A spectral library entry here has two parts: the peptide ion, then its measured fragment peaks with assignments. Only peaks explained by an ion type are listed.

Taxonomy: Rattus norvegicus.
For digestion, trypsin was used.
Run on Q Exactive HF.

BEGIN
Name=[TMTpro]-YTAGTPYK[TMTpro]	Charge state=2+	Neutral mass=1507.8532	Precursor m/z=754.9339
mz: 305.214 I: 13 assignment: cleaved tag
mz: 440.283 I: 10 assignment: a1
mz: 451.320 I: 20 assignment: y1
mz: 468.278 I: 22 assignment: b1
mz: 541.331 I: 2 assignment: a2
mz: 569.326 I: 15 assignment: b2
mz: 612.368 I: 3 assignment: a3
mz: 614.384 I: 4 assignment: y2
mz: 622.354 I: 2 assignment: b3-H2O
mz: 640.363 I: 13 assignment: b3
mz: 697.384 I: 16 assignment: b4
mz: 711.436 I: 82 assignment: y3
mz: 745.930 I: 6 assignment: p-H2O++
mz: 770.437 I: 13 assignment: a5
mz: 780.420 I: 7 assignment: b5-H2O
mz: 798.432 I: 42 assignment: b5
mz: 812.484 I: 9 assignment: y4
mz: 851.497 I: 2 assignment: y5-H2O
mz: 869.505 I: 16 assignment: y5
mz: 940.543 I: 11 assignment: y6
mz: 1023.580 I: 2 assignment: y7-H2O
mz: 1030.552 I: 3 assignment: a7
mz: 1041.590 I: 17 assignment: y7
mz: 1058.548 I: 8 assignment: b7
mz: 1508.862 I: 100 assignment: p
END
Probability correct: 0.99

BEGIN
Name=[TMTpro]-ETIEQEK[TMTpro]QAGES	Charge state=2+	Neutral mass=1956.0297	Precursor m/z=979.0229
mz: 305.214 I: 22 assignment: cleaved tag
mz: 406.262 I: 10 assignment: a1
mz: 434.257 I: 45 assignment: b1
mz: 535.305 I: 40 assignment: b2
mz: 620.395 I: 13 assignment: a3
mz: 630.378 I: 6 assignment: b3-H2O
mz: 648.389 I: 41 assignment: b3
mz: 777.431 I: 52 assignment: b4
mz: 818.472 I: 8 assignment: int(QEK[TMTpro]Q)
mz: 905.490 I: 31 assignment: b5
mz: 923.512 I: 41 assignment: y6
mz: 970.016 I: 39 assignment: p-H2O++
mz: 1006.541 I: 9 assignment: a6
mz: 1034.533 I: 57 assignment: b6
mz: 1163.589 I: 8 assignment: y8-NH3
mz: 1180.610 I: 23 assignment: y8
mz: 1309.651 I: 29 assignment: y9
mz: 1422.743 I: 12 assignment: y10
mz: 1523.790 I: 23 assignment: y11
mz: 1594.893 I: 100 assignment: b8
mz: 1665.930 I: 74 assignment: b9
mz: 1722.953 I: 31 assignment: b10
mz: 1851.994 I: 78 assignment: b11
END
Probability correct: 0.99

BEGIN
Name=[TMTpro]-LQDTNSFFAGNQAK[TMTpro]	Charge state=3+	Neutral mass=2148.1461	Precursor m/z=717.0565
mz: 120.081 I: 100 assignment: imm F
mz: 191.118 I: 3 assignment: int(FA-CO)
mz: 219.113 I: 4 assignment: int(FA)
mz: 243.109 I: 6 assignment: int(NQ)
mz: 305.215 I: 11 assignment: cleaved tag
mz: 390.304 I: 3 assignment: a1
mz: 418.299 I: 19 assignment: b1
mz: 451.320 I: 62 assignment: y1
mz: 522.357 I: 55 assignment: y2
mz: 546.358 I: 22 assignment: b2
mz: 632.406 I: 7 assignment: y3-H2O
mz: 633.389 I: 8 assignment: a3
mz: 650.416 I: 15 assignment: y3
mz: 661.385 I: 33 assignment: b3
mz: 734.439 I: 4 assignment: a4
mz: 744.422 I: 9 assignment: b4-H2O
mz: 747.433 I: 3 assignment: y4-NH3
mz: 762.432 I: 27 assignment: b4
mz: 764.460 I: 8 assignment: y4
mz: 804.454 I: 14 assignment: y5-NH3
mz: 821.481 I: 27 assignment: y5
mz: 858.463 I: 10 assignment: b5-H2O
mz: 875.491 I: 6 assignment: y6-NH3
mz: 876.476 I: 24 assignment: b5
mz: 892.518 I: 16 assignment: y6
mz: 935.512 I: 8 assignment: a6
mz: 945.496 I: 89 assignment: b6-H2O
mz: 963.507 I: 72 assignment: b6
mz: 1022.560 I: 5 assignment: y7-NH3
mz: 1039.587 I: 6 assignment: y7
mz: 1082.581 I: 12 assignment: a7
mz: 1092.562 I: 22 assignment: b7-H2O
mz: 1110.576 I: 28 assignment: b7
mz: 1229.651 I: 4 assignment: a8
mz: 1257.645 I: 10 assignment: b8
mz: 1328.683 I: 4 assignment: b9
END
Probability correct: 0.99

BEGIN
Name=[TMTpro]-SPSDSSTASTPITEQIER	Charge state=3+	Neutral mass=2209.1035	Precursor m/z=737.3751
mz: 175.119 I: 7 assignment: y1
mz: 183.149 I: 8 assignment: int(PI-CO)
mz: 211.144 I: 3 assignment: int(PI)
mz: 282.108 I: 3 assignment: int(PSD-H2O)
mz: 300.119 I: 2 assignment: int(PSD)
mz: 304.162 I: 2 assignment: y2
mz: 312.192 I: 2 assignment: int(TPI)
mz: 359.156 I: 2 assignment: int(TEQ)
mz: 392.247 I: 21 assignment: b1
mz: 417.245 I: 2 assignment: y3
mz: 545.304 I: 6 assignment: y4
mz: 548.336 I: 2 assignment: a3
mz: 558.320 I: 4 assignment: b3-H2O
mz: 576.331 I: 8 assignment: b3
mz: 673.348 I: 8 assignment: y12++
mz: 682.378 I: 2 assignment: int(PITEQI)
mz: 691.358 I: 39 assignment: b4
mz: 750.395 I: 4 assignment: a5
mz: 760.379 I: 11 assignment: y14++
mz: 775.394 I: 26 assignment: y6
mz: 778.390 I: 28 assignment: b5
mz: 837.423 I: 2 assignment: a6
mz: 847.412 I: 20 assignment: b6-H2O
mz: 865.420 I: 12 assignment: b6
mz: 888.478 I: 10 assignment: y7
mz: 948.459 I: 14 assignment: b7-H2O
mz: 966.470 I: 5 assignment: b7
mz: 967.520 I: 2 assignment: y8-H2O
mz: 968.506 I: 3 assignment: y8-NH3
mz: 985.531 I: 100 assignment: y8
mz: 1019.496 I: 4 assignment: b8-H2O
mz: 1037.507 I: 5 assignment: b8
mz: 1068.567 I: 2 assignment: y9-H2O
mz: 1086.579 I: 10 assignment: y9
mz: 1106.529 I: 5 assignment: b9-H2O
mz: 1124.537 I: 2 assignment: b9
mz: 1155.601 I: 1 assignment: y10-H2O
mz: 1173.611 I: 23 assignment: y10
mz: 1207.576 I: 2 assignment: b10-H2O
mz: 1244.649 I: 8 assignment: y11
END
Probability correct: 0.99

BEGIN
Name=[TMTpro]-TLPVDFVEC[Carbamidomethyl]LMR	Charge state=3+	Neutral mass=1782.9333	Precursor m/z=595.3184
mz: 120.081 I: 51 assignment: imm F
mz: 158.092 I: 2 assignment: y1-NH3
mz: 169.134 I: 8 assignment: int(PV-CO)
mz: 175.119 I: 12 assignment: y1
mz: 197.128 I: 3 assignment: int(PV)
mz: 201.123 I: 1 assignment: int(VE-CO)
mz: 219.149 I: 5 assignment: int(FV-CO)
mz: 229.118 I: 2 assignment: int(VE)
mz: 235.108 I: 7 assignment: int(DF-CO)
mz: 246.127 I: 3 assignment: int(C[Carbamidomethyl]L-CO)
mz: 247.144 I: 1 assignment: int(FV)
mz: 263.103 I: 3 assignment: int(DF)
mz: 272.070 I: 2 assignment: int(EC[Carbamidomethyl]-H2O)
mz: 274.122 I: 2 assignment: int(C[Carbamidomethyl]L)
mz: 289.133 I: 4 assignment: y2-NH3
mz: 290.081 I: 3 assignment: int(EC[Carbamidomethyl])
mz: 305.215 I: 2 assignment: cleaved tag
mz: 306.159 I: 7 assignment: y2
mz: 312.156 I: 23 assignment: int(PVD)
mz: 362.171 I: 2 assignment: int(VDF)
mz: 378.267 I: 2 assignment: a1
mz: 385.154 I: 2 assignment: int(EC[Carbamidomethyl]L-H2O)
mz: 389.149 I: 2 assignment: int(VEC[Carbamidomethyl])
mz: 402.217 I: 2 assignment: y3-NH3
mz: 403.165 I: 2 assignment: int(EC[Carbamidomethyl]L)
mz: 406.262 I: 27 assignment: b1
mz: 419.244 I: 5 assignment: y3
mz: 491.351 I: 8 assignment: a2
mz: 501.336 I: 8 assignment: b2-H2O
mz: 519.346 I: 100 assignment: b2
mz: 562.247 I: 3 assignment: y4-NH3
mz: 579.274 I: 22 assignment: y4
mz: 616.399 I: 6 assignment: b3
mz: 687.473 I: 3 assignment: a4
mz: 690.306 I: 6 assignment: y5-H2O
mz: 708.317 I: 56 assignment: y5
mz: 715.468 I: 9 assignment: b4
mz: 807.385 I: 31 assignment: y6
mz: 830.494 I: 55 assignment: b5
mz: 949.567 I: 2 assignment: a6
mz: 954.453 I: 23 assignment: y7
mz: 977.563 I: 9 assignment: b6
mz: 1051.464 I: 3 assignment: y8-H2O
mz: 1069.481 I: 38 assignment: y8
mz: 1168.548 I: 6 assignment: y9
END
Probability correct: 0.99